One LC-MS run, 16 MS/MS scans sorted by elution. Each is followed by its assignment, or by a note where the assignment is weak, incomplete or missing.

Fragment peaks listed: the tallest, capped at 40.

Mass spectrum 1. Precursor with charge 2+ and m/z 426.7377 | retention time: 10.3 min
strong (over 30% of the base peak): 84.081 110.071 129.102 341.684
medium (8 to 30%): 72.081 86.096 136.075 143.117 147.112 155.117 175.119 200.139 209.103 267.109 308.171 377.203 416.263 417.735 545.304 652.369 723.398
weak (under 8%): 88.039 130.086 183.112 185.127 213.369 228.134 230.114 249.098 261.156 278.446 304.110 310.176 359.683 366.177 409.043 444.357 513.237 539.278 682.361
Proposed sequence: VAHEAGLR (confidence 90%)
Bonds covered: 5 of 7
Neutral mass: 851.461 Da
Residues the ladder does not order: A5-L7
Peaks accounted for:
341.684 → y6(2+)
110.071 → immonium H
545.304 → y5
416.263 → y4
377.203 → y7(2+)
72.081 → immonium V
86.096 → immonium L/I
143.117 → a2
267.109 → internal HE
209.103 → internal AH
175.119 → y1
417.735 → parent-H2O(2+)
308.171 → b3
249.098 → internal HE-H2O
682.361 → y6

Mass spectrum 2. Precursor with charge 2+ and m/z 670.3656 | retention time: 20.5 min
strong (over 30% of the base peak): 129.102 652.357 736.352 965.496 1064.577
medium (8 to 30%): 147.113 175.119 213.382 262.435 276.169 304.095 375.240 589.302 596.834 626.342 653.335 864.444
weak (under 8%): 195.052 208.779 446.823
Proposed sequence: FKVTKPYAEEK (confidence 99%)
Bonds covered: 7 of 10
Neutral mass: 1338.717 Da
Residues the ladder does not order: P6-E9
Peaks accounted for:
129.102 → y1-H2O
736.352 → y6
1064.577 → b9
965.496 → y8
276.169 → b2
375.240 → b3
864.444 → y7
596.834 → y10(2+)
147.113 → y1

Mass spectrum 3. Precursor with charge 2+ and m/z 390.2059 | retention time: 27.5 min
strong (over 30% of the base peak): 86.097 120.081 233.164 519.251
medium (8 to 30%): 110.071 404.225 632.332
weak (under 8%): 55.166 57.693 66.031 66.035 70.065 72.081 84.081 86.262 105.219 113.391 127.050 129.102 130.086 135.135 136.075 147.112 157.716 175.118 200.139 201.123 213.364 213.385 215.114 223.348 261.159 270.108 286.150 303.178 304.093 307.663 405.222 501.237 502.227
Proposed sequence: FLDTAGR (confidence 90%)
Bonds covered: 5 of 6
Neutral mass: 778.397 Da
Residues the ladder does not order: A5-G6
Peaks accounted for:
120.081 → immonium F
519.251 → y5
233.164 → a2
86.097 → immonium L/I
404.225 → y4
632.332 → y6
261.159 → b2
175.118 → y1
286.150 → y3-NH3
501.237 → y5-H2O
303.178 → y3
502.227 → y5-NH3
215.114 → y2-NH3
307.663 → y6-H2O(2+)

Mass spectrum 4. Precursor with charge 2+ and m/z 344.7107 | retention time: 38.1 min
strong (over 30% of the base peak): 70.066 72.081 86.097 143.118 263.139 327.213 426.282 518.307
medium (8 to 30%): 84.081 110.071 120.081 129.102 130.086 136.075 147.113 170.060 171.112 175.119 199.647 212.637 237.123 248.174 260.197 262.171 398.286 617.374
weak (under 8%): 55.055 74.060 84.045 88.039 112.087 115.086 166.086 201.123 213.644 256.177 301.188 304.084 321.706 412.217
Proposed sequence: AVGSRAK (confidence 45%)
Neutral mass: 687.407 Da
Peaks accounted for:
72.081 → immonium V
143.118 → a2
518.307 → y5
263.139 → b6-NH3(2+)
129.102 → y1-H2O
84.081 → immonium K-NH3
147.113 → y1
130.086 → y1-NH3
617.374 → y6
171.112 → b2
201.123 → y2-NH3
112.087 → immonium R-NH3

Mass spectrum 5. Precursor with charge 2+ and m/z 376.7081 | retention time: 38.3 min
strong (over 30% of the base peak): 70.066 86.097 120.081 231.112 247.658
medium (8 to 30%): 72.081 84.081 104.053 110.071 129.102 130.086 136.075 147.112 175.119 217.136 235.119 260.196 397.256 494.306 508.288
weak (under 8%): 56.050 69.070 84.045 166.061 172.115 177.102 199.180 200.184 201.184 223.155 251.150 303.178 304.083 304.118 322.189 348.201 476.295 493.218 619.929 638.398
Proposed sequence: no reliable match
Neutral mass: 751.402 Da

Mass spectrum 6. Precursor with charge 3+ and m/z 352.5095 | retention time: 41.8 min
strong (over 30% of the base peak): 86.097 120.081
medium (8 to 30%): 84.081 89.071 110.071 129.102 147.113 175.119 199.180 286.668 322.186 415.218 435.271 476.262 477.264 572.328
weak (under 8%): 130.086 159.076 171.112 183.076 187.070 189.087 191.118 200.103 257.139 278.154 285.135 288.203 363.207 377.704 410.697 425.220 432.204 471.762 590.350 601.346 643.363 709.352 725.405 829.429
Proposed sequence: FAQFHFMK (confidence 75%)
Neutral mass: 1054.507 Da
Peaks accounted for:
120.081 → immonium F
84.081 → immonium K-NH3
110.071 → immonium H
129.102 → y1-H2O
147.113 → y1
709.352 → y5
191.118 → a2
130.086 → y1-NH3
425.220 → y3
410.697 → y6-NH3(2+)
432.204 → internal FHF
278.154 → y2
Another precursor seems to contribute: LLGEAHFLR, charge 3, m/z 352.54; its peaks: y1 175.119, y2 288.203, y3 435.271, y4 572.328, y5 643.363, y7 829.429

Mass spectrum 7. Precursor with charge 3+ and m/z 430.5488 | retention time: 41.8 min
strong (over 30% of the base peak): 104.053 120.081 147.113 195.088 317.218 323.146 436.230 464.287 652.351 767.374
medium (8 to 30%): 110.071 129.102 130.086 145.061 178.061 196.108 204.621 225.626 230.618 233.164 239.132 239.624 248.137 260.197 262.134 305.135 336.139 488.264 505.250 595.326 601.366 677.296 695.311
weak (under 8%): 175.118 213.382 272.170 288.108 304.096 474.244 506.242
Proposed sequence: not identified
Neutral mass: 1288.625 Da

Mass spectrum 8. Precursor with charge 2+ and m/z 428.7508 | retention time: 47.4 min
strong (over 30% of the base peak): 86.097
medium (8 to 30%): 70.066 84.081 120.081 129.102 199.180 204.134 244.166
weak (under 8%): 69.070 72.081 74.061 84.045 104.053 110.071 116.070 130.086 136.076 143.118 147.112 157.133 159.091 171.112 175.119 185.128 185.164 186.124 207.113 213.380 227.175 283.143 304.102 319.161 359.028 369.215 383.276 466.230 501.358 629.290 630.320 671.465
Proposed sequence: unidentified
Neutral mass: 855.487 Da

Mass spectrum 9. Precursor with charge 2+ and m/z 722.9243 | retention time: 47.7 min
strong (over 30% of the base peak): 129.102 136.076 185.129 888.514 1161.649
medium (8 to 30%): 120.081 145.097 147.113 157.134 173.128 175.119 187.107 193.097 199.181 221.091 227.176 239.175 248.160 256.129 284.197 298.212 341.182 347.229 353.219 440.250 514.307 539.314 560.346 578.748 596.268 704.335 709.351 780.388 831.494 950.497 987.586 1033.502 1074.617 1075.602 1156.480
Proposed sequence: no peptide assigned
Neutral mass: 1443.834 Da

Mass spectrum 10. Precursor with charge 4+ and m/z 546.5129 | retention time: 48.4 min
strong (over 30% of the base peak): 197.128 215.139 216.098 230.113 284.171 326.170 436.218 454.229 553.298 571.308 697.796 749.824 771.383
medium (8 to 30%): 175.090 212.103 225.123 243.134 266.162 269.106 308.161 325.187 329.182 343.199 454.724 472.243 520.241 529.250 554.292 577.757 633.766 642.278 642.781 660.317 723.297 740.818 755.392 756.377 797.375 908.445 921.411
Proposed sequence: ELTQVLSQEDMHELNMHK selected as M+1 (confidence 90%)
Bonds covered: 11 of 17
Neutral mass: 2182.022 Da (M+1 peak)
Residues the ladder does not order: E1-L2, T3-Q4, S7-Q8, E13-L14, N15-M16, H17-K18
Peaks accounted for:
749.824 → y12(2+)
230.113 → internal TQ
454.229 → b4-H2O
697.796 → y11-NH3(2+)
571.308 → b5
326.170 → b3-H2O
216.098 → internal SQ
215.139 → a2
284.171 → y2
553.298 → b5-H2O
771.383 → y6
908.445 → y7
642.781 → y10(2+)+i
472.243 → b4
529.250 → y4
225.123 → b2-H2O
266.162 → y2-H2O
212.103 → internal TQ-H2O
329.182 → internal TQV
633.766 → y10-NH3(2+)
243.134 → b2
642.278 → y10(2+)
740.818 → y12-H2O(2+)
520.241 → y8(2+)
325.187 → internal LTQ-H2O
577.757 → y9(2+)
343.199 → internal LTQ
454.724 → y7(2+)
269.106 → internal MH

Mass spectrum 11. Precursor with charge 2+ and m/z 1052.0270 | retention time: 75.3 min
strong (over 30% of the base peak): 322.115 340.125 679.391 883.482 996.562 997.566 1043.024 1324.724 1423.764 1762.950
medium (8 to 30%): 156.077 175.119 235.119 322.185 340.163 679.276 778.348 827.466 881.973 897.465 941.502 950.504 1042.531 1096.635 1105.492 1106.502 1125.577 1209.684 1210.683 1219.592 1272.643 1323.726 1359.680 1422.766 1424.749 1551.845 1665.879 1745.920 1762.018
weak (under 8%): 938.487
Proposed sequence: none found
Neutral mass: 2102.039 Da

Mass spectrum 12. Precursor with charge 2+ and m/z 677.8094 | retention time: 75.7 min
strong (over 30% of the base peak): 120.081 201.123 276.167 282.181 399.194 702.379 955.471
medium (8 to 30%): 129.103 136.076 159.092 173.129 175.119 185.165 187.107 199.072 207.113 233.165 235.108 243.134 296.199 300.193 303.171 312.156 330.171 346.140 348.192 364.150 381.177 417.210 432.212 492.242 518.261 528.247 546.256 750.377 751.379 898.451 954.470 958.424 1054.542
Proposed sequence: none found
Neutral mass: 1353.604 Da

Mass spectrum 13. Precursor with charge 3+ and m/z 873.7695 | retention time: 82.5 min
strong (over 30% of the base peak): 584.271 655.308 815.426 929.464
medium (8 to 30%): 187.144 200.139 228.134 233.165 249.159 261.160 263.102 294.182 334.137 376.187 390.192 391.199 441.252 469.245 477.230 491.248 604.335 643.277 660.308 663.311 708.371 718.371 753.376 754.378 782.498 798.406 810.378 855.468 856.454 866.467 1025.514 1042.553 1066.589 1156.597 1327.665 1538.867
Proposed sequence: LFAPDVNGNTETFFSLLNETVYK (confidence 60%)
Neutral mass: 2618.287 Da
Peaks accounted for:
233.165 → a2
261.160 → b2
866.467 → y7
1066.589 → y9
753.376 → y6

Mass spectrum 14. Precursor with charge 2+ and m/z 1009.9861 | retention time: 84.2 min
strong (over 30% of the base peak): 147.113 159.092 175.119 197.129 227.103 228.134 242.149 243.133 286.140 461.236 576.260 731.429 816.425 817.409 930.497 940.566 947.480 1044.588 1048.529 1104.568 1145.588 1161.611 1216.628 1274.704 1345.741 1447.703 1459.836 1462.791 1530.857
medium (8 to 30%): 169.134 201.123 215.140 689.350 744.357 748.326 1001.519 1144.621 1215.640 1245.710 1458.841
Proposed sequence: unassigned
Neutral mass: 2017.958 Da

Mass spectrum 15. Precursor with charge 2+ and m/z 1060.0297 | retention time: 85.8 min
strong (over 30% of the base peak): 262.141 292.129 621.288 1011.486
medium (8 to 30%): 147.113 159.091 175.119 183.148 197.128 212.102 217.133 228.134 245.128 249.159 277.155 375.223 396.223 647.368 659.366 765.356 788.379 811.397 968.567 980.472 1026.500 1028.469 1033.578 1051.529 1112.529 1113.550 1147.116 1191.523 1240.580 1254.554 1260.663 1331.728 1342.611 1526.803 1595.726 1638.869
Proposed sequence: unidentified
Neutral mass: 2118.045 Da

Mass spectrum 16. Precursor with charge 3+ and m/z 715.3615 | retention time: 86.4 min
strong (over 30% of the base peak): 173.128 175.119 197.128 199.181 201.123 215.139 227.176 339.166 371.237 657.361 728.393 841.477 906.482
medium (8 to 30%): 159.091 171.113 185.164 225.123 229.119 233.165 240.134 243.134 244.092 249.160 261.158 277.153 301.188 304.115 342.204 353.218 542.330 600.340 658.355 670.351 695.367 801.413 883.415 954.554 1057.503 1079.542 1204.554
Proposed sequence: unassigned
Neutral mass: 2143.063 Da

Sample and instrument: Sample organism: Maribacter sp. MAR_2009_72. Sample details: strain: MAR_2009_72 (DSM 29384); material: cells; medium: HaHa_100V with 0.3 g/L casamino acids; treatment: galactose; dose: 2 g/L; time: harvest at OD600 0.25. Enzymatic digestion was performed using trypsin. MS instrument: Q Exactive HF | fragmentation: HCD.